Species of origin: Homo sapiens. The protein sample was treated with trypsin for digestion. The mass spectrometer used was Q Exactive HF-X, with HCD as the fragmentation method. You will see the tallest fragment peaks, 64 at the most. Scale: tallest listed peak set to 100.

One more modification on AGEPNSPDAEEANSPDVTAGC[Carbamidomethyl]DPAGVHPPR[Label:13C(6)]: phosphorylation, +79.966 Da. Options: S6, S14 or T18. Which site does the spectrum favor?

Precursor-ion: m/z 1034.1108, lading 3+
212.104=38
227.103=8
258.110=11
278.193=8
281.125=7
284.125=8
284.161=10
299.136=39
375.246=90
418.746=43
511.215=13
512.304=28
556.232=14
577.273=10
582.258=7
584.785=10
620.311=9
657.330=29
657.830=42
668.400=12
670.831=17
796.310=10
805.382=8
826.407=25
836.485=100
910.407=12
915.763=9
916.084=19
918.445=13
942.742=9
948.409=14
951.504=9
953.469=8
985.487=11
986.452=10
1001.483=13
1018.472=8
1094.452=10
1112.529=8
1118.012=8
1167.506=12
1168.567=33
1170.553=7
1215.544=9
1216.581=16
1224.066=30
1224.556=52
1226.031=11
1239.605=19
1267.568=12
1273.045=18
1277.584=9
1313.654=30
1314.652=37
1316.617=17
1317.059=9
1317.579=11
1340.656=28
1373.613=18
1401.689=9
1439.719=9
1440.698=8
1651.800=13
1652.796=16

So it is S14: AGEPNSPDAEEANS[Phospho]PDVTAGC[Carbamidomethyl]DPAGVHPPR[Label:13C(6)]. y13++ at 670.831, y16++ at 826.407 and y13+ at 1340.656: consistent with S14, not with T18. S14 fits b6+ at 556.232 and y24++ at 1273.045; the alternative, S6, fails to.

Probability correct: 99%
Peaks accounted for: 212.10: int. PN, 227.10: int. EP, 258.11: b3+, 278.19: y2+, 281.13: int. PNS-H2O, 284.13: int. GEP, 299.14: int. PNS, 375.25: y3+, 418.75: y8++, 511.22: int. PNSPD, 512.30: y4+, 556.23: b6+, 582.26: int. PNSPDA, 584.79: y11++, 620.31: y12++, 668.40: y6+, 670.83: y13++, 826.41: y16++, 836.49: y8+, 948.41: y27+++, 951.50: y9+, 1118.01: y22-H3PO4++, 1168.57: y11+, 1224.07: y24-H3PO4++, 1239.61: y12+, 1267.57: y25-H3PO4++, 1273.05: y24++, 1340.66: y13+, 1439.72: y14+, 1651.80: y16+, 1652.80: y16+ 13C